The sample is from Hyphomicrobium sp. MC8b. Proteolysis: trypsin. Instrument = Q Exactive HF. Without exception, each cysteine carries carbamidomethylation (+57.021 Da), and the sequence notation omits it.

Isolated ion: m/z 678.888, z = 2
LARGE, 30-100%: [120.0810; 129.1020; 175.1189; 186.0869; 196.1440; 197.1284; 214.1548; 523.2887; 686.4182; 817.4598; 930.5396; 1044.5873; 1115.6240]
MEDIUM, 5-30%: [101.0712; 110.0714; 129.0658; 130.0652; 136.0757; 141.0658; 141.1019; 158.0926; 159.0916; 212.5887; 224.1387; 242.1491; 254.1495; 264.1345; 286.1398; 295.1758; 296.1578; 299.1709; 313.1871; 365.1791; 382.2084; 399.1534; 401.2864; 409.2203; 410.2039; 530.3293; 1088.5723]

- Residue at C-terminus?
  Arginine, R.

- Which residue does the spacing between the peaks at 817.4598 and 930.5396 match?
  The residue matching the gap of 113.0798 is leucine or isoleucine (L/I), residue mass 113.0841.

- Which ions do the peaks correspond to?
    101.0712 a1
  158.0926 y1-NH3
  175.1189 y1
  186.0869 internal AN
  214.1548 a2
  224.1387 b2-H2O
  242.1491 b2
  286.1398 internal GVE
  295.1758 b3-H2O
  296.1578 b3-NH3
  299.1709 internal LAN
  313.1871 b3
  401.2864 y3
  409.2203 b4-H2O
  410.2039 b4-NH3
  523.2887 b5-NH3
  530.3293 y4
  686.4182 y6
  817.4598 y7
  930.5396 y8
  1044.5873 y9
  1115.6240 y10

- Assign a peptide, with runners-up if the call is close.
  QLANLMGVELLR (confident)

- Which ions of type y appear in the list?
  y1, y3, y4, y6, y7, y8, y9 and y10.

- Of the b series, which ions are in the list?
  b2 and b3.